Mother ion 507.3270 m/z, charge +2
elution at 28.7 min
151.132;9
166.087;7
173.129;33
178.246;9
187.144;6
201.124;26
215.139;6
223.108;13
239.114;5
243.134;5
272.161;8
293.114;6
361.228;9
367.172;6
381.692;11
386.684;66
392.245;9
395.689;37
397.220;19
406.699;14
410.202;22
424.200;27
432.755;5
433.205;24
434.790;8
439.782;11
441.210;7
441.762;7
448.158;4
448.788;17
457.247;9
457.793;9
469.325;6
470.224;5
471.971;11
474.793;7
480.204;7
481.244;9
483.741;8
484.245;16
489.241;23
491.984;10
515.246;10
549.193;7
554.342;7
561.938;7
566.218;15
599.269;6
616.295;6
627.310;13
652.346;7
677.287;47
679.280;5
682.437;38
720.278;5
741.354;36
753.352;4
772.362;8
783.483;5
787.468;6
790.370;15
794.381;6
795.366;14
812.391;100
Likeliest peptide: IRNIGKTLV
Posterior probability: 90%
Close rivals: none found
PTMs: none; Elemental formula: C45H84N14O12; Calculated mass: 1012.6393 Da; Explained intensity: 9%; Bond coverage: 4 of 8; Protein match: Small ribosomal subunit protein eS1 (RPS3A, P61247); Protein positions: 41-49; Organism: Homo sapiens; Residues whose order the peaks leave open: I1-G5
Peak labels: b5 (554.342); b6 (682.437); b7 (783.483); b7^2+ (392.245); b8^2+ (448.788); b8-H2O^2+ (439.782)
Probable co-eluting peptide: SLANETHQL [z=2] - b2 (201.124); b3 (272.161); y3 (397.220); b5 (515.246); b6 (616.295); y5 (627.310); y6 (741.354); b7 (753.352); y7 (812.391)

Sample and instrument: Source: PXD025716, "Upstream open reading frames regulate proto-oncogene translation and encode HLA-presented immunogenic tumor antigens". Species sampled: Homo sapiens. Sample details: material: CD34-enriched hematopoietic progenitor cells from mobilized blood; clinical group: benign (no hematological malignancy); extract: HLA class I peptides (W6/32 immunoaffinity); method: nano-LC-MS/MS, Orbitrap Fusion Lumos, CID, positive. Take into account that no protease digestion was applied to these peptides. Fragmented by CID.